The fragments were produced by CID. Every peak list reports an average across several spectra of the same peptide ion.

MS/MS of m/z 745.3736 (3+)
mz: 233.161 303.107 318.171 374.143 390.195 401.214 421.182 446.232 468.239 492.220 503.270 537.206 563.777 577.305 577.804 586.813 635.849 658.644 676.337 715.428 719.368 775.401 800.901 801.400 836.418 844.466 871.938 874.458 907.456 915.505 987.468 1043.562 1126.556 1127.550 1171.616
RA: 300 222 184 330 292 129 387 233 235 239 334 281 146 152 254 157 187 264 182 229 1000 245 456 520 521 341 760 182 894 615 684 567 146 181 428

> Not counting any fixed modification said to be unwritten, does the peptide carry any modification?
Yep: carbamidomethylation on C3.

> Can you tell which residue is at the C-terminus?
Lysine, K.

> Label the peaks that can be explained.
y4 (468.239); y6 (676.337); y7 (775.401); y8 (874.458); y10 (1126.556); y10²⁺ (563.777); y13²⁺ (719.368); y14²⁺ (800.901); y15²⁺ (836.418); y16²⁺ (871.938); y17²⁺ (907.456); y18²⁺ (987.468); y18³⁺ (658.644); b3 (421.182); b4 (492.220); a2 (233.161); C[Carbamidomethyl]AA internal (303.107); C[Carbamidomethyl]AAA internal (374.143); y14²⁺ isotope (801.400); y10 isotope (1127.550)

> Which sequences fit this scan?
FLC[Carbamidomethyl]AAAYPTIHDVVAHYASK, confident